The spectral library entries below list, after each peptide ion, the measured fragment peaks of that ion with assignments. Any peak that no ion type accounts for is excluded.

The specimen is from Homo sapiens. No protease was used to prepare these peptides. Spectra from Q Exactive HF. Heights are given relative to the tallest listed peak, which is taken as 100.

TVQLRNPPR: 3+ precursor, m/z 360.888
> 84.044 | 12 "Q-NH3 immonium"
> 101.071 | 11 "Q immonium"
> 369.233 | 9 "y3"
> 376.739 | 8 "y6^2"
> 432.261 | 9 "y7-NH3^2"
> 512.312 | 3 "internal QLRN"
> 622.358 | 4 "y5-NH3"
> 880.534 | 100 "y7"
> 979.608 | 35 "y8"
P(correct): 0.99